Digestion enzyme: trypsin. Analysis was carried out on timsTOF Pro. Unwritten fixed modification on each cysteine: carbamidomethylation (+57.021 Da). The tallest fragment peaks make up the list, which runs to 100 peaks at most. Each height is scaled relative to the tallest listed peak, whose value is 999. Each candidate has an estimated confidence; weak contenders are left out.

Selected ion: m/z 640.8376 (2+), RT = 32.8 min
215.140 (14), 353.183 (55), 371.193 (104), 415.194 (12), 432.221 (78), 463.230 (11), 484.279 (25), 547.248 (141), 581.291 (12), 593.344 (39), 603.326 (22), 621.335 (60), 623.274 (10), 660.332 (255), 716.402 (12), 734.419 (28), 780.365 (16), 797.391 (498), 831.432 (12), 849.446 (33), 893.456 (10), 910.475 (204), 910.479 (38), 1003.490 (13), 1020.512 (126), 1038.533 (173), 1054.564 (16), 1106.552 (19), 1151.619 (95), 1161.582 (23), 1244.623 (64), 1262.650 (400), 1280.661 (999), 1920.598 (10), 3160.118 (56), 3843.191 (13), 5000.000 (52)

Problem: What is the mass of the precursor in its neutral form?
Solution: Result 1279.661 Da; calc: (m/z − 1.00728) × 2.

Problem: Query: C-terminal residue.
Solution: Arginine, written R.

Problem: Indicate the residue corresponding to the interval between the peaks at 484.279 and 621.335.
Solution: The difference is 137.056, which corresponds to histidine (H), residue mass 137.059.

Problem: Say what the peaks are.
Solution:
y(3)	432.221
y(4)	547.248
y(5)	660.332
y(6)	797.391
y(7)	910.475
y(8)	1038.533
y(9)	1151.619
b(3)	371.193
b(4)	484.279
b(5)	621.335
b(6)	734.419
b(7)	849.446
b(9)	1106.552
y(3)-NH3	415.194
y(6)-NH3	780.365
y(7)-NH3	893.456
b(3)-H2O	353.183
b(5)-H2O	603.326
b(7)-H2O	831.432
a(2)	215.140
a(5)	593.344
precursor	1280.661

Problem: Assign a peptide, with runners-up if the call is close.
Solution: ELQLHIDQER
Certainty: 99%

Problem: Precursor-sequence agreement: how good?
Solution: The theoretical m/z is 640.8333, which gives an error of +6.7 ppm.